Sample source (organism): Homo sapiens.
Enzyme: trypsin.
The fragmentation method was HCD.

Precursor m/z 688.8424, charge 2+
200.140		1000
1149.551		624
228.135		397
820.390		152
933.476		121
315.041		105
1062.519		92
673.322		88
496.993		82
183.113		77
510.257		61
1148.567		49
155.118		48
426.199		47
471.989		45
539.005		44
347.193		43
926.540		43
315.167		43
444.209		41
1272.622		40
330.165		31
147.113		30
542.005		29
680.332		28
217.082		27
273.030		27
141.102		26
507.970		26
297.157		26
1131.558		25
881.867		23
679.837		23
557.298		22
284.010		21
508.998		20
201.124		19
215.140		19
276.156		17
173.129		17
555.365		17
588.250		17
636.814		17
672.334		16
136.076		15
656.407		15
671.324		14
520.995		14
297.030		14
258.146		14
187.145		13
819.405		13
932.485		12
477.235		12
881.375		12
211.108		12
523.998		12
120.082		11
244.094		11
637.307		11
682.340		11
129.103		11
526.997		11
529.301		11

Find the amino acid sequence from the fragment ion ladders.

The precursor is at m/z 688.8424, its charge is 2+, and its neutral mass is 1375.670 Da.

y ions, from the C-terminus, starting at water plus a proton (19.018):
y1 147.113: +128.095 = K
y2 276.156: +129.043 = a gap consistent with E
y3 347.193: +71.037 = A
y4 510.257: +163.064 = Y
y5 673.322: +163.065 = Y
y6 820.390: +147.068 = F
y7 933.476: +113.086 = L/I
y8 1062.519: +129.043 = E
y9 1149.551: +87.032 = S
How far from the last y ion to MH+? 227.13 = a gap (could be A + R, or L/I + N, or Q + V, in either order)

Reading from the N-terminal end, the b series starts at a proton (1.007):
b2 228.135: +227.128 = a gap (could be A + R, or L/I + N, or Q + V, in either order)
b3 315.167: +87.032 = S
b4 444.209: +129.042 = E
b5 557.298: +113.089 = L/I

These steps get as far as {227.128}SELFYYA{129.043}K, leaving the gaps open. L = Leu or Ile.

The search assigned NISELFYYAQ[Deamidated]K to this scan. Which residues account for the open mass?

NI accounts for the 227.128 gap (calc. 227.127).
Q[Deamidated] accounts for the 129.043 gap (calc. 129.043).
Calculated mass 1375.666 Da; observed 1375.670 Da.

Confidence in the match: 0.99
Ion assignments:
200.140 a2
1149.551 y9
228.135 b2
820.390 y6
933.476 y7
1062.519 y8
673.322 y5
183.113 internal IS-18
510.257 y4
426.199 b4-18
347.193 y3
315.167 b3
444.209 b4
330.165 y3-17
147.113 y1
680.332 p-17^2+
217.082 internal SE
297.157 b3-18
679.837 p-18^2+
557.298 b5
201.124 internal IS
276.156 y2
173.129 internal IS-28
136.076 Imm-Y
258.146 y2-18
477.235 internal SELF
211.108 b2-17
120.082 Imm-F
129.103 y1-18
529.301 a5